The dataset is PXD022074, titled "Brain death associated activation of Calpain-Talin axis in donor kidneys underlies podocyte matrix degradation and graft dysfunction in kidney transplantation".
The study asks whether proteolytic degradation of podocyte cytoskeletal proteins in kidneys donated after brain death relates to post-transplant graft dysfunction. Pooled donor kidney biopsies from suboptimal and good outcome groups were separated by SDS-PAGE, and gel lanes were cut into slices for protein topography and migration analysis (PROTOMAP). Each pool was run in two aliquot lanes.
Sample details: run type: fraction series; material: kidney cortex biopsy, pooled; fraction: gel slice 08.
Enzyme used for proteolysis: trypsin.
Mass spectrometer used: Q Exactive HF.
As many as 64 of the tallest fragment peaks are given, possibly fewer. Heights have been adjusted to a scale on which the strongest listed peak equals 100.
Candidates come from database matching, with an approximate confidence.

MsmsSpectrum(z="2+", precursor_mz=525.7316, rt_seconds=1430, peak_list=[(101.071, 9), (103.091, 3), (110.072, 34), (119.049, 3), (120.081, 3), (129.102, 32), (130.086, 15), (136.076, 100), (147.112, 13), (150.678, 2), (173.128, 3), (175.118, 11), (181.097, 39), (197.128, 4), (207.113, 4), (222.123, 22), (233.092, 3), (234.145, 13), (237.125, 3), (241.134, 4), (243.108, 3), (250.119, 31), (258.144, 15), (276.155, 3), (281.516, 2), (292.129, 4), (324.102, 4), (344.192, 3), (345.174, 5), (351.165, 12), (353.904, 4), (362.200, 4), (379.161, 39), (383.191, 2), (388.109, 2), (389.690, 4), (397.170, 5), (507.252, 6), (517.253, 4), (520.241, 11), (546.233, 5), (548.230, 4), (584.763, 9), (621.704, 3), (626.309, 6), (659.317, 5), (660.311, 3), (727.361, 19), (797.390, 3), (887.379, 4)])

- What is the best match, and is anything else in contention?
  YC[Carbamidomethyl]TTYQSK [99%]

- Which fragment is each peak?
  imm Q 101.071 | y1-H2O 129.102 | y1-NH3 130.086 | imm Y 136.076 | y1 147.112 | y2 234.145 | b2 324.102 | y3-H2O 344.192 | y3-NH3 345.174 | y3 362.200 | internal-YQS 379.161 | y4-H2O 507.252 | y5 626.309 | y6 727.361 | y7 887.379

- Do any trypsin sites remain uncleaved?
  No missed cleavages.

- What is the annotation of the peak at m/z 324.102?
  The signal at m/z 324.102 corresponds to b2, namely the first 2 residues (YC), charge 1+.

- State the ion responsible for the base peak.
  The ion imm Y gives the peak at m/z 136.076; it corresponds to the immonium ion of tyrosine.